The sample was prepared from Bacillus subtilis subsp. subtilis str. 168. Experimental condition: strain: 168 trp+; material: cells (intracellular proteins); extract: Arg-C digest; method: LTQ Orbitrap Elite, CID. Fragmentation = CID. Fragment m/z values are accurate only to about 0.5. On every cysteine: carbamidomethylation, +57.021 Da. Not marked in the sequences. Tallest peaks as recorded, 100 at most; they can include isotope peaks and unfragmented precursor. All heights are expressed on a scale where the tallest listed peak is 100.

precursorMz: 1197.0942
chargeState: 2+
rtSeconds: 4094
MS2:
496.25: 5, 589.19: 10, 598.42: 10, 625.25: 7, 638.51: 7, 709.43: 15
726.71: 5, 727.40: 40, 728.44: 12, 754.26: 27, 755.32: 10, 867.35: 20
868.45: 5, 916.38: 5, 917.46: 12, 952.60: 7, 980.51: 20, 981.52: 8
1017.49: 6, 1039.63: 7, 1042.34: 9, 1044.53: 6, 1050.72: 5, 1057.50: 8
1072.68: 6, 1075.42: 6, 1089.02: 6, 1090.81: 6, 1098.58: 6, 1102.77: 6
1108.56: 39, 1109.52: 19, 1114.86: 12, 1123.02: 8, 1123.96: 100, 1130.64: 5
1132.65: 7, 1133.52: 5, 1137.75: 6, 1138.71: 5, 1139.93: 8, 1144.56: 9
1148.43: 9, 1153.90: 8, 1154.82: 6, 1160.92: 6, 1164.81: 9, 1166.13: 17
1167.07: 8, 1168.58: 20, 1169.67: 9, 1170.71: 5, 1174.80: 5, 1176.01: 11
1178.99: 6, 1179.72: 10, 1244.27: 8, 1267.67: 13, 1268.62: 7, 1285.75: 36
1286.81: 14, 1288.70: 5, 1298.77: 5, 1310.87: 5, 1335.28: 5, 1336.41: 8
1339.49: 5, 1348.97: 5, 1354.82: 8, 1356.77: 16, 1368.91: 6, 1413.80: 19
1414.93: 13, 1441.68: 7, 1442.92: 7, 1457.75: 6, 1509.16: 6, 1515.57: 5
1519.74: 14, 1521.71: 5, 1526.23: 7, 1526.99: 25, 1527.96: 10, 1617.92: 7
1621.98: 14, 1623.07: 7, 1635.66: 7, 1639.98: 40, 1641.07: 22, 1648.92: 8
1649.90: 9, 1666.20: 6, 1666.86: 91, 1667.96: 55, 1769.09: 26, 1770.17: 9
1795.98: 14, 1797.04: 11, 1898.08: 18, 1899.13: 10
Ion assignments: 496.25 is y4, 625.25 is y5, 754.26 is y6, 867.35 is y7, 980.51 is y8, 1108.56 is y9, 1354.82 is y11, 1441.68 is y12, 1666.86 is y14, 1795.98 is y15, 598.42 is b7, 727.40 is b8, 952.60 is b10, 1039.63 is b11, 1285.75 is b13, 1413.80 is b14, 1526.99 is b15, 1639.98 is b16, 1769.09 is b17, 1898.08 is b18, 1648.92 is y14-H2O, 1649.90 is y14-NH3, 709.43 is b8-H2O, 1168.58 is b12-H2O, 1267.67 is b13-H2O, 1621.98 is b16-H2O, 728.44 is b8 isotope, 755.32 is y6 isotope, 868.45 is y7 isotope, 981.52 is y8 isotope, 1109.52 is y9 isotope, 1286.81 is b13 isotope, 1414.93 is b14 isotope, 1527.96 is b15 isotope, 1641.07 is b16 isotope, 1667.96 is y14 isotope, 1770.17 is b17 isotope, 1797.04 is y15 isotope, 1899.13 is b18 isotope
Candidates:
- LVGGASLEPQSFVQLLEEGQYE, probability 90%
PTMs: none | Chemical formula: C107H165N25O37 | Calculated monoisotopic mass: 2392.1798 Da | Precursor error: -2.5 ppm | Matched intensity: 58% | Bonds covered: 10 of 21 | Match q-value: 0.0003 | Protein: Triosephosphate isomerase (tpiA, P27876) | Protein positions: 232-253 | Termini: one end was not made by the enzyme | Order not shown by the fragments: L1-L7, P9-Q10, F12-V13, G19-E22